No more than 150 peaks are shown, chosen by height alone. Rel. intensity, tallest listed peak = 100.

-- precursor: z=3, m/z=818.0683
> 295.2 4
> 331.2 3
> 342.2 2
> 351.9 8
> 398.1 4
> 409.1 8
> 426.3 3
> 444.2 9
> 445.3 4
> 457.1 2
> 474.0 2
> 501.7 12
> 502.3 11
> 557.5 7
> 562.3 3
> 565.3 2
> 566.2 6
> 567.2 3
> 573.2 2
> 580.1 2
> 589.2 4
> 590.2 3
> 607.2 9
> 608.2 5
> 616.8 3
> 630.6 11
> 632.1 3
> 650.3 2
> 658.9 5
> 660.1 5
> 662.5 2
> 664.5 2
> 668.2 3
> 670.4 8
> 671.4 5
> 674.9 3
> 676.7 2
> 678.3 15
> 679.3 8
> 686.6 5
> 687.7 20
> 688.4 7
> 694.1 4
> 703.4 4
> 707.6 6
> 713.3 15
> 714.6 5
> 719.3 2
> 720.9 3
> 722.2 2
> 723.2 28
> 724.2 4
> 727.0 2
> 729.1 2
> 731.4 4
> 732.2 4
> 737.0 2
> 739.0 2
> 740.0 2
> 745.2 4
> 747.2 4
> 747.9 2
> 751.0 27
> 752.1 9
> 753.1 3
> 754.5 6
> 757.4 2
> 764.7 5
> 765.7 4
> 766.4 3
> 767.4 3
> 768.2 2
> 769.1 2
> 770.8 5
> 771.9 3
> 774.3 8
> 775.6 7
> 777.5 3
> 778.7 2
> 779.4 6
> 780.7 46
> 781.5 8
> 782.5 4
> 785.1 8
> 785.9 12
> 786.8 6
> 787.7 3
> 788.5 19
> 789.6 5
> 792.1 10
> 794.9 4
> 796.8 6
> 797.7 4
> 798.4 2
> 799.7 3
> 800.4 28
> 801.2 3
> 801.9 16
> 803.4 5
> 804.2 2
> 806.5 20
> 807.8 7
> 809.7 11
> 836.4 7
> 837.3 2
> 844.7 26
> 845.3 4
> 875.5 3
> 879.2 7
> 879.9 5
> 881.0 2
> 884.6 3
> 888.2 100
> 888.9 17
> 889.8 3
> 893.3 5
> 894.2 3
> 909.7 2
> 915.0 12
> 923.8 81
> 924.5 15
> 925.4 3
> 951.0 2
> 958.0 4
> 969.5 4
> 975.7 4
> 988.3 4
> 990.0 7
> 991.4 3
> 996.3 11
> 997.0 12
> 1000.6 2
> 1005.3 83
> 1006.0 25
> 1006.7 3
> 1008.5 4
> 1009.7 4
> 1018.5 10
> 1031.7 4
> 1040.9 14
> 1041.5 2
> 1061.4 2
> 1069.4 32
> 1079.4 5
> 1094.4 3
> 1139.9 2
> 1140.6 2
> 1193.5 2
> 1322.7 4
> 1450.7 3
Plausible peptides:
1. DSLGAYASQDANEQGQDLGK(tmt)R (0.99)
Modifications: a TMT 6/10/11-plex tag on K20
Chemical formula: C98[13C]4H163N30[15N]O39
Calculated mass: 2451.1829 Da
Error: +0.1 ppm
Share of listed intensity explained: 47%
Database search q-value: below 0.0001
Protein match: 182 kDa tankyrase-1-binding protein (TNKS1BP1, Q9C0C2)
Location: 892-912
Precursor neutral mass: 2451.183 Da
Fragment annotation:
- y4 2+, 351.9
- y9 2+, 630.6
- y10 2+ +N, 687.7
- y11 2+ +A, 723.2
- y12 2+ +D, 780.7
- y13 2+ +Q, 844.7
- y14 2+ +S, 888.2
- y15 2+ +A, 923.8
- y16 2+ +Y, 1005.3
- y17 2+ +A, 1040.9
- y18 2+ +G, 1069.4
- y18 3+, 713.3
- y19 3+ +L, 751.0
- b5, 444.2
- b6 +Y, 607.2
- b7 +A, 678.3
- b10 +SQD, 1008.5
- b12 +AN, 1193.5
- b14 +EQ, 1450.7
- y5-NH3, 800.4
- b5 iso1, 445.3
- b7 iso1, 679.3

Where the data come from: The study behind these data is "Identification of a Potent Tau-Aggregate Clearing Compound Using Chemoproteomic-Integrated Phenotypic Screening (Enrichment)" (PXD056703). The sample under study is from Homo sapiens. Conditions of this sample: strain: SH-SY5Y; material: cell lysate; extract: streptavidin enrichment of probe-labelled proteins. Proteins were proteolysed with trypsin. Measured on Orbitrap Fusion Lumos (CID). Expect fragment mass errors of up to 0.5 m/z.